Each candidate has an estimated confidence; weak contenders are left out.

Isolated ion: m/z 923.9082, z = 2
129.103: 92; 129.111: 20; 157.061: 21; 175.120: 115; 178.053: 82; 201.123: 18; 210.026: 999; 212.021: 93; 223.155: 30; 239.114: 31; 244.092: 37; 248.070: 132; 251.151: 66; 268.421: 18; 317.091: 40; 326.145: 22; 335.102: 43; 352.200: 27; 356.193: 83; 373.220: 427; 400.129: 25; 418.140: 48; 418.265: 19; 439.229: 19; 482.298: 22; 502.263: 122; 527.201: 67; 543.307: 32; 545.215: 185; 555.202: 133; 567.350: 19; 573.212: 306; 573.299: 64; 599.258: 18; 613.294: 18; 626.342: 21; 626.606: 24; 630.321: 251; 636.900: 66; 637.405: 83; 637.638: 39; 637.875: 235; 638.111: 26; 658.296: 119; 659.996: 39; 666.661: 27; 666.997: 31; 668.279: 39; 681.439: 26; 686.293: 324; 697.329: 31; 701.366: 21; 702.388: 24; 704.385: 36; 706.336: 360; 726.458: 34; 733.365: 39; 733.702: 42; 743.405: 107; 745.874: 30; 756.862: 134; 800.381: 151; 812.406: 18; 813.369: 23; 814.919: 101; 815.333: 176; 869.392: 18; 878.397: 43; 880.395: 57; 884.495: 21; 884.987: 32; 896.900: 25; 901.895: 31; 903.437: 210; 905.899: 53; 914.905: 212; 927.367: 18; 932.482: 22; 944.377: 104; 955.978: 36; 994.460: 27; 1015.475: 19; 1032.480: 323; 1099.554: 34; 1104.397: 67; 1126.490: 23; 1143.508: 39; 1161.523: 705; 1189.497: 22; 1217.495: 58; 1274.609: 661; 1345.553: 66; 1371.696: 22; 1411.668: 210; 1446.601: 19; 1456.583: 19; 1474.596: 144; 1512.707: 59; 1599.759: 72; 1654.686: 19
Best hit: SC[Carbamidomethyl]STHLEEC[Carbamidomethyl]LGAEPTR
Est. probability: 0.99
Modifications: carbamidomethylation on C2 and carbamidomethylation on C9
Formula: C73H119N23O29S2
Calculated monoisotopic mass: 1845.7985 Da
Precursor mass error: +1.8 ppm
Bonds covered: 14 of 15
From protein: Lysine-rich nucleolar protein 1 (Knop1, Q9Z2Q2)
Position in protein: 81-96
Taxon: Mus musculus
Order taken from the database: P14-T15
Peaks accounted for: y10 at 1161.523, y11 at 1274.609, y3 at 373.220, y12++ at 706.336, b6 at 686.293, y9 at 1032.480, b5 at 573.212, y6 at 630.321, precursor-H2O++ at 914.905, y8 at 903.437, y12 at 1411.668, a5 at 545.215, b7 at 815.333, y14++ at 800.381, b13 at 1474.596, y13++ at 756.862, b5-H2O at 555.202, b2 at 248.070, y4 at 502.263, a6 at 658.296, y1 at 175.120, y7 at 743.405, b8 at 944.377, y3-NH3 at 356.193, y14 at 1599.759, b12 at 1345.553, internal HL at 251.151, y5 at 573.299, y13 at 1512.707, b10 at 1217.495, y15++ at 880.395, b4-H2O at 418.140, b3 at 335.102, b3-H2O at 317.091, y10-H2O at 1143.508, b6-H2O at 668.279, internal TH at 239.114, y12-H2O++ at 697.329, internal HL-CO at 223.155, internal THL at 352.200, a10 at 1189.497, internal STH at 326.145, immonium R at 129.111, b13-H2O at 1456.583, internal STHL at 439.229, b15-H2O at 1654.686, a13 at 1446.601, y6-NH3 at 613.294

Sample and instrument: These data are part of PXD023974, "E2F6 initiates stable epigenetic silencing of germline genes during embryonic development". Sample: Mus musculus. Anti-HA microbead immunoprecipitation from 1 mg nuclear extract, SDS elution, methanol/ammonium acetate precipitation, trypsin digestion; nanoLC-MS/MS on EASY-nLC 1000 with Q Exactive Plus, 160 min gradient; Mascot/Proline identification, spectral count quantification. Experimental condition: strain: E14TG2a embryonic stem cells; material: nuclear extract; genotype: 3xHA-E2F6 expressing; treatment: anti-HA immunoprecipitation. Acquired on Q Exactive Plus.